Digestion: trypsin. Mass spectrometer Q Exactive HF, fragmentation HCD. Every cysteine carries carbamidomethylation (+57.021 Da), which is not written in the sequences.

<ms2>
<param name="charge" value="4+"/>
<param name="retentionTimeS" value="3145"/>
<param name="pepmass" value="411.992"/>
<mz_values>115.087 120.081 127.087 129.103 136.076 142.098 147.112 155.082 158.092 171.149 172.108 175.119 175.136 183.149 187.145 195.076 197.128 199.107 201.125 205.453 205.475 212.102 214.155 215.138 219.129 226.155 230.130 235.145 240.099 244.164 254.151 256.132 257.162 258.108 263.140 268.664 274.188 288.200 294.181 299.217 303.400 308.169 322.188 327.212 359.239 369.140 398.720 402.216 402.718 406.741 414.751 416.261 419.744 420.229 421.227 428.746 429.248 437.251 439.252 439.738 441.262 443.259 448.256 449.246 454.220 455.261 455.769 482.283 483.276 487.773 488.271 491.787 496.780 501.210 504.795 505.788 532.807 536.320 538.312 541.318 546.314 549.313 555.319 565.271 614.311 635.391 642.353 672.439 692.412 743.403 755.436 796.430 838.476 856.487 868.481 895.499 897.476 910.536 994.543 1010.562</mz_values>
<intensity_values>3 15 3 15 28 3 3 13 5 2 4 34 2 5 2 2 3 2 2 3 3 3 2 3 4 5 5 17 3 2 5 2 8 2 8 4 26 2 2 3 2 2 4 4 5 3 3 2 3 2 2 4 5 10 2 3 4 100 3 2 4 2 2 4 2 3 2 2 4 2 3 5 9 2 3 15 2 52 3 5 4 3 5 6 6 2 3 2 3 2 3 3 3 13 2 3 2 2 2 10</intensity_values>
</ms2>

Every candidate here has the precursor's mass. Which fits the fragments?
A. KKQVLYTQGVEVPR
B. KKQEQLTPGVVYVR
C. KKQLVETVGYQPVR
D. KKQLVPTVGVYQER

Candidate B, KKQEQLTPGVVYVR.

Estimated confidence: 99%
Peak assignments:
m/z 437.251: y3
m/z 536.320: y4
m/z 175.119: y1
m/z 136.076: imm. Y
m/z 274.188: y2
m/z 235.145: int VY-28
m/z 129.103: b2(2+)
m/z 505.788: b9(2+)
m/z 856.487: b7
m/z 155.082: int PG
m/z 420.229: y3-17
m/z 1010.562: b9
m/z 496.780: b9-18(2+)
m/z 263.140: int VY
m/z 257.162: y2-17
m/z 555.319: b10(2+)
m/z 419.744: b7-18(2+)
m/z 254.151: int PGV
m/z 158.092: y1-17
m/z 268.664: y4(2+)
m/z 219.129: y3(2+)
m/z 546.314: b10-18(2+)
m/z 172.108: b4(3+)
m/z 215.138: int LT
m/z 428.746: b7(2+)
m/z 197.128: int LT-18
m/z 838.476: b7-18
m/z 127.087: int PG-28
m/z 240.099: int QE-18
m/z 642.353: b5
m/z 692.412: y6
m/z 755.436: b6
m/z 187.145: int LT-28
m/z 199.107: int TP
m/z 258.108: int QE
m/z 256.132: int TPG
m/z 635.391: y5